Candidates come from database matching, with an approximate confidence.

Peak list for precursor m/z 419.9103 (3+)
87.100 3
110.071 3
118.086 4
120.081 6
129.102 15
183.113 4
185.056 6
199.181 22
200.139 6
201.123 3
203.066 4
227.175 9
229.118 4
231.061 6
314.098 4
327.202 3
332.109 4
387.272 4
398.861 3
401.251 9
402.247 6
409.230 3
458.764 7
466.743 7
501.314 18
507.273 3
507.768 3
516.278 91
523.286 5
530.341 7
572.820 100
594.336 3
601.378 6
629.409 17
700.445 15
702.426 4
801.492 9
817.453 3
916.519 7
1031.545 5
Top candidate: ILDDTAKNLRV
Conf.: 0.99
Mods: none; Calculated mass: 1256.7089 Da; Precursor error: +0.2 ppm; Bonds covered: 9 of 10; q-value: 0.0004; Source protein: Transport and Golgi organization protein 1 homolog (MIA3, Q5JRA6); Location: 1278-1288; Species: Homo sapiens
Peak annotations:
y10 2+: 572.820
y9 2+: 516.278
a2: 199.181
y4: 501.314
y5: 629.409
y6: 700.445
b2: 227.175
y7: 801.492
y7 2+: 401.251
y8 2+: 458.764
y8: 916.519
internal-DD: 231.061
internal-AK: 200.139
y9: 1031.545
internal-LD: 229.118
internal-DDT-H2O: 314.098
y3: 387.272
y1: 118.086
internal-DD-CO: 203.066
internal-DDT: 332.109
internal-LD-CO: 201.123
y9-H2O 2+: 507.273
y9-NH3 2+: 507.768

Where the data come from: The sample material stems from Homo sapiens. Conditions of this sample: run type: fraction series; strain: SK-N-MC expressing HLA-A*02:01; material: cells; health: Ewing sarcoma; treatment: interferon gamma; dose: 100 IU/mL; time: 24 h; extract: HLA class I peptides (bb7.2 immunoprecipitation); fraction: 8. No protease was used to prepare these peptides. Measured on Orbitrap Fusion (HCD).